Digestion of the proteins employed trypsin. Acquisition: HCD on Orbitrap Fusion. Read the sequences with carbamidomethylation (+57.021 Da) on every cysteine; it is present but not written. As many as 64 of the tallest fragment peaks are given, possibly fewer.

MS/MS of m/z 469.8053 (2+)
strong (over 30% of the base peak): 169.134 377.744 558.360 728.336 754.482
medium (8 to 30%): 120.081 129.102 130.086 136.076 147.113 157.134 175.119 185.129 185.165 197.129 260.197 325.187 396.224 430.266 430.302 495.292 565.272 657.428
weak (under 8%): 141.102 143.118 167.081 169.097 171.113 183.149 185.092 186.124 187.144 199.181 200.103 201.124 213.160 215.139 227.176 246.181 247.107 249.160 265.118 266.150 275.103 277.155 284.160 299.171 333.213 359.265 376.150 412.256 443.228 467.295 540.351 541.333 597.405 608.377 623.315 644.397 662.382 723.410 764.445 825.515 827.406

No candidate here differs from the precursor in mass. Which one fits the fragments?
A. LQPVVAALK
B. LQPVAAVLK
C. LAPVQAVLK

Option C: LAPVQAVLK. b and y ions matched to peaks: 4 for A, 5 for B and 10 for C.

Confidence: secure, 99%
Fragment matches:
129.102 y_1-H2O
130.086 y_1-NH3
141.102 internal AP-CO
143.118 internal AV-CO
147.113 y_1
157.134 a_2
169.097 internal AP
169.134 internal PV-CO
171.113 internal AV
185.129 b_2
185.165 internal VL-CO
197.129 internal PV
200.103 internal QA
213.160 internal VL
260.197 y_2
299.171 internal VQA
325.187 internal PVQ
359.265 y_3
377.744 y_7^2
396.224 internal APVQ
412.256 internal QAVL
430.302 y_4
495.292 internal PVQAV
541.333 y_5-NH3
558.360 y_5
608.377 internal PVQAVL
657.428 y_6
662.382 b_7-NH3
754.482 y_7
825.515 y_8